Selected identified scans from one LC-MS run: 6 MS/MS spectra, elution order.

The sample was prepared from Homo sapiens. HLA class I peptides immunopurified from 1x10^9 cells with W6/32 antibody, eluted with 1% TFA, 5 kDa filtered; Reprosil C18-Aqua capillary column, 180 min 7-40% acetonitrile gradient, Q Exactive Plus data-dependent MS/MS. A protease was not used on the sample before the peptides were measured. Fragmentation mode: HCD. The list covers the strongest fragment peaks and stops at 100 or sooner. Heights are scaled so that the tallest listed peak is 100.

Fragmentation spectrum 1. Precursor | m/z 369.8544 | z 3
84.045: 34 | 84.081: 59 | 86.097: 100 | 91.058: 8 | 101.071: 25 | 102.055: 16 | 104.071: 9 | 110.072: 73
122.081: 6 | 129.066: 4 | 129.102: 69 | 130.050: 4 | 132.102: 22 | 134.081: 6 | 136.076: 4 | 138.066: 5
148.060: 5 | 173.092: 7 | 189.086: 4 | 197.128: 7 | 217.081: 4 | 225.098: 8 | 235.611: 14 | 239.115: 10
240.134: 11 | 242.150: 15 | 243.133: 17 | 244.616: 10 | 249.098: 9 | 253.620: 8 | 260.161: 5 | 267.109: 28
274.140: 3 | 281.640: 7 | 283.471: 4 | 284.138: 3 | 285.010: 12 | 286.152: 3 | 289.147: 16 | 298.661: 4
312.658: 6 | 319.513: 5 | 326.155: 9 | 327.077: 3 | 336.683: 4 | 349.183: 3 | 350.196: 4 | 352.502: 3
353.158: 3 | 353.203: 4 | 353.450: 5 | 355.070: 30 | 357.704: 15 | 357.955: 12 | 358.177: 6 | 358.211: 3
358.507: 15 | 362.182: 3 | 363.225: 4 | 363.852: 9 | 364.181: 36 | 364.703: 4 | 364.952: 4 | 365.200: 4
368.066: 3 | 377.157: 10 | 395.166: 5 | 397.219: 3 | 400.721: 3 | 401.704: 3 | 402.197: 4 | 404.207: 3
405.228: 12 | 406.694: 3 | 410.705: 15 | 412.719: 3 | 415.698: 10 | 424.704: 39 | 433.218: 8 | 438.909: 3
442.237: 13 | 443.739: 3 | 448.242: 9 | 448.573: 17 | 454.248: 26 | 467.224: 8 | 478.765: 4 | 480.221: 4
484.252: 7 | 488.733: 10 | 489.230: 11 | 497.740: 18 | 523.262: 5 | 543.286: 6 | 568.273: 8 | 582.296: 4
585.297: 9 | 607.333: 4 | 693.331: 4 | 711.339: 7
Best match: HEQKTSHQL (0.90)
Calculated monoisotopic mass: 1106.5469 Da
Intensity explained: 54%
Neutral mass: 1106.541 Da
Stretches of unproven order: H1-E2
Peaks accounted for: 84.05 immonium E-H2O; 84.08 immonium K-NH3; 86.10 immonium L/I; 101.07 immonium Q; 102.06 immonium E; 110.07 immonium H; 132.10 y(1); 239.12 a(2); 242.15 y(2)-H2O; 243.13 y(2)-NH3; 249.10 b(2)-H2O; 253.62 b(4)-NH3(2+); 260.16 y(2); 267.11 b(2); 312.66 b(5)(2+); 353.16 int. SHQ; 358.21 int. QKT; 363.85 parent-H2O(3+); 364.18 parent-NH3(3+); 377.16 b(3)-H2O; 395.17 b(3); 397.22 y(3); 412.72 y(7)-NH3(2+); 415.70 b(7)-H2O(2+); 424.70 b(7)(2+); 467.22 y(4)-NH3; 480.22 b(8)-NH3(2+); 484.25 y(4); 488.73 b(8)(2+); 489.23 b(8)(2+) iso1; 523.26 b(4); 568.27 y(5)-NH3; 585.30 y(5); 693.33 b(6)-H2O; 711.34 b(6)

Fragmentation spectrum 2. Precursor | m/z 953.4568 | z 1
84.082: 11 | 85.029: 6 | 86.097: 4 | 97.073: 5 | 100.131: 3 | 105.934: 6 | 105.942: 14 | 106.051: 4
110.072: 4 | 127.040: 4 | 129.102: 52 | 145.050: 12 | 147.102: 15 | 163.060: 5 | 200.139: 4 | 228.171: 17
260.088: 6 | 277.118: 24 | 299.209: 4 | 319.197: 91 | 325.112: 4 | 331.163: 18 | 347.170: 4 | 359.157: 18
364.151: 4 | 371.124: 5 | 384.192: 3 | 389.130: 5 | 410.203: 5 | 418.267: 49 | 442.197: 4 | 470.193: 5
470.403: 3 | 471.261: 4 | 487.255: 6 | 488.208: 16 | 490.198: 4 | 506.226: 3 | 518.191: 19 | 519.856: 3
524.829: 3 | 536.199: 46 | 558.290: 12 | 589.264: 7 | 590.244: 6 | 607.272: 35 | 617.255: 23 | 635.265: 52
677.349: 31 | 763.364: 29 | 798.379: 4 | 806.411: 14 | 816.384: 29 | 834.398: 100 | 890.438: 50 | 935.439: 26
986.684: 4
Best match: FESGDVKAT (0.99)
Calculated monoisotopic mass: 952.4502 Da
Intensity explained: 66%
Neutral mass: 952.450 Da
Stretches of unproven order: F1-E2, G4-D5
Peaks accounted for: 84.08 immonium K-NH3; 200.14 int. KA; 228.17 int. VK; 260.09 int. SGD; 277.12 b(2); 299.21 int. VKA; 319.20 y(3); 359.16 int. SGDV; 364.15 b(3); 389.13 int. ESGD; 418.27 y(4); 518.19 b(5)-H2O; 536.20 b(5); 607.27 a(6); 617.26 b(6)-H2O; 635.27 b(6); 677.35 y(7); 763.36 b(7); 816.38 b(8)-H2O; 834.40 b(8); 935.44 parent-H2O

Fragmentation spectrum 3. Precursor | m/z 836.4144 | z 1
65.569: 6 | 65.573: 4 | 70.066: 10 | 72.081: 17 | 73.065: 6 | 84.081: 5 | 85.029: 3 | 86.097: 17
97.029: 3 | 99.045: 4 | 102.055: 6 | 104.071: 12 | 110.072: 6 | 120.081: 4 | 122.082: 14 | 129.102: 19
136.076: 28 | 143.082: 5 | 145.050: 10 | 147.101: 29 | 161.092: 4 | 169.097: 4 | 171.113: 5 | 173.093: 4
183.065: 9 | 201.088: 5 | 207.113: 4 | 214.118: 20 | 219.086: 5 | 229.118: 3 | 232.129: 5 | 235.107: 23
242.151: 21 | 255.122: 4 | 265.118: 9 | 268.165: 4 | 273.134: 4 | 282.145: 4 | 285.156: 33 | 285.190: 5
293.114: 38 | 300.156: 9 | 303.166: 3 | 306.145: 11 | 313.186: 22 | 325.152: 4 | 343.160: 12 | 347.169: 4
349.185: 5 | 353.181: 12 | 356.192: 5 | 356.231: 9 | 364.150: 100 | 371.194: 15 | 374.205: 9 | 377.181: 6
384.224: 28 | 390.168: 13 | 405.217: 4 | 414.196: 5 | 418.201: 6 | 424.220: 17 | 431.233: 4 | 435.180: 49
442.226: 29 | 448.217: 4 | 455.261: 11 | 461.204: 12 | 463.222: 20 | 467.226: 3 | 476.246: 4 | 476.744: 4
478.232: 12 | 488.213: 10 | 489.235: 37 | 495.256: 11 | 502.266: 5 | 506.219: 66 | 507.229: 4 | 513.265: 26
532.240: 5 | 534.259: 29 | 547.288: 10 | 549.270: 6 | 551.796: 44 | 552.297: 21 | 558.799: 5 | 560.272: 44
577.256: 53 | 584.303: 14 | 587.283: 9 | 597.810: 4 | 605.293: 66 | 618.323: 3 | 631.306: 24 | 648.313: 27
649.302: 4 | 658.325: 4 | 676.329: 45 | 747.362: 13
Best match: YEAVAAAAA (0.99)
Calculated monoisotopic mass: 835.4076 Da
Intensity explained: 37%
Neutral mass: 835.407 Da
Stretches of unproven order: Y1-E2
Peaks accounted for: 72.08 immonium V; 102.06 immonium E; 136.08 immonium Y; 143.08 y(2)-H2O; 161.09 y(2); 214.12 y(3)-H2O; 232.13 y(3); 242.15 int. AVA; 265.12 a(2); 282.15 int. EAV-H2O; 285.16 y(4)-H2O; 293.11 b(2); 300.16 int. EAV; 303.17 y(4); 313.19 int. AVAA; 364.15 b(3); 371.19 int. EAVA; 374.21 y(5); 463.22 b(4); 534.26 b(5); 587.28 b(6)-H2O; 605.29 b(6); 658.33 b(7)-H2O; 676.33 b(7); 747.36 b(8)

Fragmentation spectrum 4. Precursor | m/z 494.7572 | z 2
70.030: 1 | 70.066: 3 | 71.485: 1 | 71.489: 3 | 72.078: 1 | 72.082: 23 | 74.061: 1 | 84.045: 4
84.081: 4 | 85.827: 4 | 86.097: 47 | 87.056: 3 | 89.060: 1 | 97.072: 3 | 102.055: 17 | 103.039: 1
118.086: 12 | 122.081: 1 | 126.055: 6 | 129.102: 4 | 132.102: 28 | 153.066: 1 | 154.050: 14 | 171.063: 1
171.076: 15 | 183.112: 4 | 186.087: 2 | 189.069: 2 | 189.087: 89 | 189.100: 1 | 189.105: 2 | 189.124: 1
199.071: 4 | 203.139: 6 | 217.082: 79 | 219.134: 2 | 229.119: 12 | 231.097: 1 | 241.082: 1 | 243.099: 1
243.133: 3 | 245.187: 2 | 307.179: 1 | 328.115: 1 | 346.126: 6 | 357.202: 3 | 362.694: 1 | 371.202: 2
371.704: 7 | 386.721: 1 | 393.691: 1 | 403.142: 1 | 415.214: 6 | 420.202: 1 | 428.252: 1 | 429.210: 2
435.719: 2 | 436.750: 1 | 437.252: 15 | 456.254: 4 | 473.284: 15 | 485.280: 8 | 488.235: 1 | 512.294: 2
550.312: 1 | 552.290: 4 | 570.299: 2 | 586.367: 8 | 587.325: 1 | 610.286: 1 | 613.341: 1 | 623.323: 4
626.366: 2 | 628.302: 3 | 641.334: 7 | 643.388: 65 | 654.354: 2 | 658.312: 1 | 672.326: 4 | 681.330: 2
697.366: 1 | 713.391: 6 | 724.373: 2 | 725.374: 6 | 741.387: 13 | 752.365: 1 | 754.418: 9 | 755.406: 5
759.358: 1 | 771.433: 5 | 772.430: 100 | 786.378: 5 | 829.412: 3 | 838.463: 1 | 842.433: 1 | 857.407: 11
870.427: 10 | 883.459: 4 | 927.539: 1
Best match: SEEGLRNAL (0.99)
Calculated monoisotopic mass: 987.4985 Da
Intensity explained: 67%
Neutral mass: 987.500 Da
Stretches of unproven order: S1-E2
Peaks accounted for: 84.05 immonium E-H2O; 86.10 immonium L/I; 87.06 immonium N; 102.06 immonium E; 132.10 y(1); 186.09 int. NA; 189.09 a(2); 199.07 b(2)-H2O; 203.14 y(2); 217.08 b(2); 328.12 b(3)-H2O; 346.13 b(3); 386.72 y(7)(2+); 393.69 b(7)(2+); 403.14 b(4); 420.20 b(8)-H2O(2+); 429.21 b(8)(2+); 456.25 y(4)-NH3; 473.28 y(4); 586.37 y(5); 626.37 y(6)-NH3; 643.39 y(6); 672.33 b(6); 754.42 y(7)-H2O; 755.41 y(7)-NH3; 772.43 y(7); 786.38 b(7); 829.41 a(8); 857.41 b(8); 883.46 y(8)-H2O

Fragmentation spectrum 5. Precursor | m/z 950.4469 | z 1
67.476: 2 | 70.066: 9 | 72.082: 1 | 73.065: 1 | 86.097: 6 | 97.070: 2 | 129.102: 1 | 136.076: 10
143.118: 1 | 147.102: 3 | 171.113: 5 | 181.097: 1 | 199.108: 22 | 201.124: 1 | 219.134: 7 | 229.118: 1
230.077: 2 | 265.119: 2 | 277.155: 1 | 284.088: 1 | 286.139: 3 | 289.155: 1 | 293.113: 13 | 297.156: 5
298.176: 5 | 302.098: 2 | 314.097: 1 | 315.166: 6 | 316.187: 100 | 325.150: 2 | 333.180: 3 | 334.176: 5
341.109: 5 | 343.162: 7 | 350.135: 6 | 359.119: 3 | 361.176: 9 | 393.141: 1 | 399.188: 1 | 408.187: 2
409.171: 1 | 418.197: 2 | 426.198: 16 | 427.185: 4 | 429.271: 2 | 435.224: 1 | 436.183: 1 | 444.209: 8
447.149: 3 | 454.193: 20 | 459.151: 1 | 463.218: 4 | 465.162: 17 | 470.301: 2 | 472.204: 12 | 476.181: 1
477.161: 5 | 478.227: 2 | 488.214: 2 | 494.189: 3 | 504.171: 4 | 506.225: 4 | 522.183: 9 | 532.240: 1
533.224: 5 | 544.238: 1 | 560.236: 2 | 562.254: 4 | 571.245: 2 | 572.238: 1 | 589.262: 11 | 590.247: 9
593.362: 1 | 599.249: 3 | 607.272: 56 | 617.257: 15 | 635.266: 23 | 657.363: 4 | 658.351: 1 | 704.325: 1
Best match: YEGDGIPTV (0.99)
Calculated monoisotopic mass: 949.4393 Da
Intensity explained: 64%
Neutral mass: 949.440 Da
Stretches of unproven order: Y1-E2, T8-V9
Peaks accounted for: 70.07 immonium P; 72.08 immonium V; 86.10 immonium L/I; 136.08 immonium Y; 143.12 int. GI-CO; 171.11 int. GI; 181.10 int. PT-H2O; 199.11 int. PT; 201.12 y(2)-H2O; 219.13 y(2); 230.08 int. GDG; 265.12 a(2); 284.09 int. EGD-H2O; 286.14 int. DGI; 293.11 b(2); 298.18 y(3)-H2O; 302.10 int. EGD; 316.19 y(3); 343.16 int. GDGI; 350.14 b(3); 359.12 int. EGDG; 429.27 y(4); 447.15 b(4)-H2O; 465.16 b(4); 494.19 a(5); 504.17 b(5)-H2O; 522.18 b(5); 607.27 a(6); 617.26 b(6)-H2O; 635.27 b(6)

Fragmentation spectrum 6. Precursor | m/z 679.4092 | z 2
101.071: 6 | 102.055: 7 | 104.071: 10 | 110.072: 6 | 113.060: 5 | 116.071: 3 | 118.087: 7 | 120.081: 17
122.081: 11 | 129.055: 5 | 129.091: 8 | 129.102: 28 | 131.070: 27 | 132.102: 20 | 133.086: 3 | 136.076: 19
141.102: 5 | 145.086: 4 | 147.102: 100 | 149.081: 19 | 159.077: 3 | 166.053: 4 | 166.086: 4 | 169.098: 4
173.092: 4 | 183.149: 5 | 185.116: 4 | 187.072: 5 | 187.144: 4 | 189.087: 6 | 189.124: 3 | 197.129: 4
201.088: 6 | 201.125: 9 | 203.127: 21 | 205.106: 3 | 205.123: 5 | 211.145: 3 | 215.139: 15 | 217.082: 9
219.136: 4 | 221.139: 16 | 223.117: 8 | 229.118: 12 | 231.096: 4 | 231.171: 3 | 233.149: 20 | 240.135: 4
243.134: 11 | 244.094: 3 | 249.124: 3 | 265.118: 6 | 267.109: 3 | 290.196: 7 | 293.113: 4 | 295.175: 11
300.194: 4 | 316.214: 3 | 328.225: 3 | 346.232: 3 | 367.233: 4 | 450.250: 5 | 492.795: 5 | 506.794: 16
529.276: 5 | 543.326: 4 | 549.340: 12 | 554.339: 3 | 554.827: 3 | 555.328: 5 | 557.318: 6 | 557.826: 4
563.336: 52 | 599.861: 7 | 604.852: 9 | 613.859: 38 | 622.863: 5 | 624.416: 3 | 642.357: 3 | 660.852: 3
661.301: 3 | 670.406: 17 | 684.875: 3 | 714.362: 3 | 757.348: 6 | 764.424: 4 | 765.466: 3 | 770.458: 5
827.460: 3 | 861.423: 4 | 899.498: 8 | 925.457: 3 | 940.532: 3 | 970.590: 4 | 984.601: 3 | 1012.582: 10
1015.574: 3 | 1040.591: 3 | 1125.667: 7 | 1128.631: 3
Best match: KERDLKEILTL (0.99)
Calculated monoisotopic mass: 1356.7977 Da
Intensity explained: 30%
Neutral mass: 1356.804 Da
Stretches of unproven order: K1-D4
Peaks accounted for: 102.06 immonium E; 132.10 y(1); 215.14 y(2)-H2O; 233.15 y(2); 240.14 b(2)-H2O; 328.23 y(3)-H2O; 346.23 y(3); 450.25 b(7)(2+); 506.79 b(8)(2+); 529.28 b(4); 554.83 b(9)-NH3(2+); 563.34 b(9)(2+); 604.85 b(10)-H2O(2+); 613.86 b(10)(2+); 642.36 b(5); 670.41 parent-H2O(2+); 770.46 b(6); 899.50 b(7); 1012.58 b(8); 1125.67 b(9)